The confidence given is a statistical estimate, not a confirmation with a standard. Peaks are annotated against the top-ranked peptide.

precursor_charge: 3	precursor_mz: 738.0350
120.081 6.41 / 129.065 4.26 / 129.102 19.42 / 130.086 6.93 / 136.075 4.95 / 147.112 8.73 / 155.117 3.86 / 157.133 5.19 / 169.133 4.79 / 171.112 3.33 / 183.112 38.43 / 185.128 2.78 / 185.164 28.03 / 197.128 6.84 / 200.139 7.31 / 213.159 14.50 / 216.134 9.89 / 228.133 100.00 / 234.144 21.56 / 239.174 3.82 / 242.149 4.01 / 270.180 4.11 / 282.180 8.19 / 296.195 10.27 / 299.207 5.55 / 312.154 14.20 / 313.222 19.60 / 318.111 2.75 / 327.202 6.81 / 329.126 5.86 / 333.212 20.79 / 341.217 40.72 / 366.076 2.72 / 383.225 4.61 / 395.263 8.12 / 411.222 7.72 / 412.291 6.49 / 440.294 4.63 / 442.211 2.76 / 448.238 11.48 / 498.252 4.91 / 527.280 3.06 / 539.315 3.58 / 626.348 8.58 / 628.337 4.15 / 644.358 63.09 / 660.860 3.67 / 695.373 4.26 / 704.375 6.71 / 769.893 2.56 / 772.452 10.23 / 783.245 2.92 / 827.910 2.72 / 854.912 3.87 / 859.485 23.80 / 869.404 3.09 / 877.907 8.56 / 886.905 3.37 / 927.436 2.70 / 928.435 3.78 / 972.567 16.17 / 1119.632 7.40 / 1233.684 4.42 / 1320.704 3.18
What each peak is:
y1: 147.112
y2: 234.144
y3: 333.212
y4: 448.238
y6: 644.358
y7: 772.452
y8: 859.485
y9: 972.567
y10: 1119.632
y11: 1233.684
y12: 1320.704
y12²⁺: 660.860
y13²⁺: 704.375
b2: 171.112
y1-H2O: 129.102
y1-NH3: 130.086
y2-H2O: 216.134
y6-H2O: 626.348
y13-H2O²⁺: 695.373
int PVD: 312.154
int PVDV: 411.222
int PVDVS: 498.252
immonium F: 120.081
Suggested sequence: AVLVC[Carbamidomethyl]DM[Oxidation]SSNFLSKPVDVSK
Certainty: very high, 98%
Other possibilities: none in contention
Monoisotopic mass: 2211.0915 Da
Precursor mass error: -3.8 ppm
Share of listed intensity explained: 41%
Backbone bonds with an ion: 13 of 19
Source protein: Phosphoserine aminotransferase (PSAT1, Q9Y617)
Location: 171-190
Precursor neutral mass: 2211.083 Da

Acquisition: Material from Homo sapiens was analysed. The data were collected using HCD fragmentation.